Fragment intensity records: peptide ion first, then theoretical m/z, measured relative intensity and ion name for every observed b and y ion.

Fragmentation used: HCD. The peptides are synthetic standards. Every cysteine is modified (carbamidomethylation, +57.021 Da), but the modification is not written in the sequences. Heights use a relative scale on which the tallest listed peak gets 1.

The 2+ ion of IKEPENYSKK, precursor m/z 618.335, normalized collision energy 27
(865.441, 1.00) "y7"
(994.484, 0.56) "y8"
(371.229, 0.38) "b3"
(242.186, 0.29) "b2"
(561.793, 0.27) "y9 2+"
(639.346, 0.06) "y5"
(768.389, 0.04) "y6"
(1089.557, 0.04) "b9"
(147.113, 0.03) "y1"
(433.224, 0.03) "y7 2+"

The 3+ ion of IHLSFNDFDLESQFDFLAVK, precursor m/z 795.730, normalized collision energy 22
(1054.557, 1.00) "y9"
(839.466, 0.97) "y7"
(1089.500, 0.67) "b9"
(317.218, 0.54) "y3"
(666.317, 0.54) "b11 2+"
(1183.599, 0.54) "y10"
(246.181, 0.46) "y2"
(147.113, 0.44) "y1"
(601.796, 0.44) "b10 2+"
(692.398, 0.44) "y6"
(545.254, 0.38) "b9 2+"
(967.525, 0.38) "y8"
(1070.505, 0.36) "b18 2+"
(709.833, 0.33) "b12 2+"
(773.862, 0.33) "b13 2+"
(1034.986, 0.31) "b17 2+"
(527.782, 0.28) "y9 2+"
(1202.584, 0.28) "b10"
(1331.627, 0.28) "b11"
(1120.039, 0.23) "b19 2+"
(827.405, 0.21) "b7"
(577.371, 0.18) "y5"
(648.845, 0.18) "y11 2+"
(974.473, 0.18) "b8"
(978.444, 0.15) "b16 2+"
(847.396, 0.10) "b14 2+"
(904.910, 0.10) "b15 2+"
(1411.710, 0.08) "y12"
(251.150, 0.05) "b2"
(414.206, 0.05) "b7 2+"
(430.302, 0.05) "y4"
(706.359, 0.05) "y12 2+"

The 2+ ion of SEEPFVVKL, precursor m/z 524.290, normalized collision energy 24
(217.082, 1.00) "b2"
(702.455, 0.47) "y6"
(346.124, 0.42) "b3"
(260.197, 0.38) "y2"
(831.497, 0.24) "y7"
(351.731, 0.17) "y6 2+"
(359.265, 0.15) "y3"
(788.383, 0.09) "b7"
(416.252, 0.07) "y7 2+"
(689.314, 0.05) "b6"
(132.102, 0.04) "y1"
(458.334, 0.04) "y4"
(605.402, 0.03) "y5"
(303.205, 0.01) "y5 2+"
(458.742, 0.01) "b8 2+"
(480.774, 0.01) "y8 2+"
(590.246, 0.01) "b5"

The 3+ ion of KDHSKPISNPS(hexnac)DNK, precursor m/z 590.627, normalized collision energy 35
(261.156, 1.00) "y2"
(596.315, 0.84) "b5"
(468.220, 0.49) "b4"
(244.129, 0.43) "b2"
(1007.527, 0.36) "b9"
(381.188, 0.35) "b3"
(147.113, 0.19) "y1"
(806.452, 0.19) "b7"
(376.183, 0.18) "y3"
(504.267, 0.16) "b9 2+"
(893.484, 0.06) "b8"
(298.661, 0.04) "b5 2+"

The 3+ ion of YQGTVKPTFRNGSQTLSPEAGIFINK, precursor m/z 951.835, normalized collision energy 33
(261.156, 1.00) "y2"
(292.129, 0.63) "b2"
(521.308, 0.32) "y4"
(374.240, 0.23) "y3"
(933.479, 0.23) "b17 2+"
(1110.556, 0.23) "b21 2+"
(147.113, 0.21) "y1"
(349.151, 0.18) "b3"
(450.198, 0.17) "b4"
(988.546, 0.17) "y9"
(1089.071, 0.14) "y20 2+"
(1046.526, 0.09) "b19 2+"
(1075.578, 0.09) "y10"
(1153.119, 0.09) "y21 2+"
(549.267, 0.08) "b5"
(691.414, 0.08) "y6"
(833.421, 0.07) "b15 2+"
(889.963, 0.07) "b16 2+"
(762.451, 0.05) "y7"
(1167.098, 0.05) "b22 2+"

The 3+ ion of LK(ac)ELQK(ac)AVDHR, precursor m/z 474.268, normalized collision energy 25
(569.304, 1.00) "y9 2+"
(654.357, 0.85) "y10 2+"
(597.310, 0.52) "y5"
(312.178, 0.43) "y2"
(412.747, 0.42) "b6 2+"
(284.197, 0.37) "b2"
(526.273, 0.32) "y4"
(504.783, 0.25) "y8 2+"
(413.239, 0.24) "b3"
(427.205, 0.21) "y3"
(767.416, 0.19) "y6"
(384.212, 0.12) "y6 2+"
(299.159, 0.11) "y5 2+"
(263.640, 0.09) "y4 2+"
(448.266, 0.09) "b7 2+"
(895.525, 0.09) "b7"
(824.488, 0.08) "b6"
(156.593, 0.04) "y2 2+"
(175.119, 0.04) "y1"

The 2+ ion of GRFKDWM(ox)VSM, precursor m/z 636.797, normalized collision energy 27
(518.755, 1.00) "b8 2+"
(562.271, 0.60) "b9 2+"
(604.320, 0.53) "b5"
(237.090, 0.40) "y2"
(937.435, 0.36) "b7"
(469.221, 0.35) "b7 2+"
(790.399, 0.21) "b6"
(1036.503, 0.18) "b8"
(489.293, 0.13) "b4"
(150.058, 0.11) "y1"
(669.273, 0.11) "y5"
(336.159, 0.09) "y3"
(214.130, 0.06) "b2"
(483.194, 0.05) "y4"
(395.703, 0.03) "b6 2+"

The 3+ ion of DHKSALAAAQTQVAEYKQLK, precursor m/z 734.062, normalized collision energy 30
(253.093, 1.00) "b2"
(879.493, 0.84) "y7"
(978.562, 0.43) "y8"
(974.547, 0.36) "y18 2+"
(794.416, 0.31) "b8"
(1207.668, 0.31) "y10"
(497.259, 0.30) "b10 2+"
(808.456, 0.30) "y6"
(865.453, 0.30) "b9"
(910.499, 0.30) "y17 2+"
(679.414, 0.28) "y5"
(147.113, 0.26) "y1"
(516.350, 0.21) "y4"
(723.378, 0.21) "b7"
(381.188, 0.20) "b3"
(397.711, 0.20) "b8 2+"
(433.230, 0.20) "b9 2+"
(547.783, 0.20) "b11 2+"
(611.812, 0.20) "b12 2+"
(652.341, 0.20) "b6"
(1106.620, 0.20) "y9"
(388.255, 0.15) "y3"
(440.250, 0.15) "y7 2+"
(604.338, 0.15) "y10 2+"
(661.347, 0.15) "b13 2+"
(774.923, 0.11) "y14 2+"
(260.197, 0.10) "y2"
(489.785, 0.10) "y8 2+"
(703.886, 0.10) "y12 2+"
(831.465, 0.10) "y15 2+"
(668.367, 0.08) "y11 2+"
(739.404, 0.08) "y13 2+"
(362.193, 0.07) "b7 2+"
(468.220, 0.07) "b4"
(553.814, 0.07) "y9 2+"
(866.983, 0.05) "y16 2+"
(1027.537, 0.05) "b19 2+"
(1094.559, 0.05) "b11"
(761.386, 0.03) "b15 2+"

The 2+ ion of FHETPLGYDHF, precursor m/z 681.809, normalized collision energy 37
(285.135, 1.00) "b2"
(303.145, 0.34) "y2"
(414.177, 0.31) "b3"
(848.394, 0.24) "y7"
(166.086, 0.22) "y1"
(638.257, 0.17) "y5"
(418.172, 0.15) "y3"
(515.225, 0.09) "b4"
(608.275, 0.07) "y10 2+"
(751.341, 0.06) "y6"